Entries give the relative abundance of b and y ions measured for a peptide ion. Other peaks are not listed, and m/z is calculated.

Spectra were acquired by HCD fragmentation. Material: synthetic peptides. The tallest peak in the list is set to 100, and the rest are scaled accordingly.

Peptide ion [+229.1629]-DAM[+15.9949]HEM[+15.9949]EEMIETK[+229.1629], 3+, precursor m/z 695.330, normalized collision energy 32
345.197,5 (b1)
350.668,17 (b4^2+)
376.276,26 (y1)
415.189,33 (b5^2+)
416.234,3 (b2)
477.323,58 (y2)
488.707,26 (b6^2+)
553.228,29 (b7^2+)
563.270,14 (b3)
606.366,93 (y3)
617.750,100 (b8^2+)
683.270,34 (b9^2+)
700.329,13 (b4)
719.450,61 (y4)
739.812,6 (b10^2+)
761.360,2 (y10^2+)
804.333,3 (b11^2+)
829.371,7 (b5)
850.491,42 (y5)
976.407,1 (b6)
979.533,20 (y6)
1108.576,12 (y7)
1234.492,1 (b8)
1255.611,4 (y8)

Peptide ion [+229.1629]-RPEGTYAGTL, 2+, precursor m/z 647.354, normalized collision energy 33
132.102,27 (y1)
233.150,50 (y2)
290.171,8 (y3)
361.208,2 (y4)
385.722,12 (b5^2+)
386.271,26 (b1)
467.253,42 (b6^2+)
502.772,67 (b7^2+)
524.271,2 (y5)
531.282,88 (b8^2+)
581.806,100 (b9^2+)
612.367,11 (b3)
669.388,2 (b4)
682.341,1 (y7)
770.436,5 (b5)
908.436,4 (y9)
933.499,11 (b6)
1004.536,15 (b7)
1061.558,20 (b8)
1162.605,4 (b9)

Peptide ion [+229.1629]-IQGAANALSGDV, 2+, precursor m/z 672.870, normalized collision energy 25
118.086,7 (y1)
233.113,22 (y2)
290.135,13 (y3)
343.254,7 (b1)
377.167,43 (y4)
471.313,6 (b2)
490.251,13 (y5)
561.288,4 (y6)
599.371,15 (b4)
670.409,24 (b5)
784.451,30 (b6)
855.489,100 (b7)
968.573,78 (b8)
1055.605,15 (b9)
1112.626,6 (b10)
1227.653,6 (b11)

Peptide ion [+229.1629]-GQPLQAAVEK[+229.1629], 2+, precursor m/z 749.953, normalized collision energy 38
287.192,37 (b1)
376.276,44 (y1)
415.250,100 (b2)
505.318,29 (y2)
512.303,6 (b3)
542.832,2 (y8^2+)
604.387,16 (y3)
625.387,14 (b4)
675.424,19 (y4)
746.461,21 (y5)
753.446,21 (b5)
824.483,12 (b6)
874.520,9 (y6)
895.520,11 (b7)
987.604,3 (y7)
994.588,7 (b8)
1084.656,23 (y8)
1123.631,5 (b9)

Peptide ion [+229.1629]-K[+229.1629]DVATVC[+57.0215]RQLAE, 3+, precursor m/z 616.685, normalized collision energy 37
148.060,9 (y1)
219.098,7 (y2)
294.218,5 (b1^2+)
351.731,100 (b2^2+)
401.265,13 (b3^2+)
436.784,14 (b4^2+)
487.308,18 (b5^2+)
536.842,19 (b6^2+)
587.428,1 (b1)
616.341,15 (y5)
616.857,9 (b7^2+)
694.908,7 (b8^2+)
702.455,3 (b2)
758.937,2 (b9^2+)
776.372,5 (y6)
815.479,1 (b10^2+)
875.440,3 (y7)
973.608,1 (b5)
976.488,6 (y8)
1047.525,7 (y9)
1146.594,10 (y10)
1261.620,3 (y11)

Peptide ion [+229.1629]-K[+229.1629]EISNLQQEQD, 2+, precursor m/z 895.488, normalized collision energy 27
262.103,14 (y2)
391.146,5 (y3)
515.818,8 (b5^2+)
519.205,10 (y4)
572.361,14 (b6^2+)
587.428,6 (b1)
636.390,45 (b7^2+)
647.263,6 (y5)
700.419,67 (b8^2+)
716.471,7 (b2)
760.347,2 (y6)
764.940,100 (b9^2+)
828.970,70 (b10^2+)
916.587,5 (b4)
961.422,1 (y8)
1030.630,9 (b5)
1143.714,12 (b6)
1271.772,15 (b7)
1399.831,5 (b8)
1528.874,3 (b9)

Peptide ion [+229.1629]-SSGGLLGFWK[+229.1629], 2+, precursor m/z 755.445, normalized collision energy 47
317.202,47 (b1)
376.276,62 (y1)
404.234,29 (b2)
461.256,24 (b3)
518.277,100 (b4)
562.355,38 (y2)
631.361,71 (b5)
709.423,9 (y3)
744.445,28 (b6)
766.445,18 (y4)
801.467,39 (b7)
879.529,7 (y5)
948.535,7 (b8)
992.613,1 (y6)
1193.688,1 (y9)

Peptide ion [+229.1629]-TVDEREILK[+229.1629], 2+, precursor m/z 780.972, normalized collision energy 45
331.218,53 (b1)
376.276,100 (y1)
415.732,4 (b5^2+)
430.286,30 (b2)
444.297,15 (y5^2+)
480.253,3 (b6^2+)
489.360,39 (y2)
508.819,33 (y6^2+)
545.313,98 (b3)
602.444,18 (y3)
674.356,21 (b4)
731.486,23 (y4)
830.457,8 (b5)
887.588,5 (y5)
959.500,12 (b6)
1016.630,32 (y6)
1072.584,6 (b7)
1185.668,9 (b8)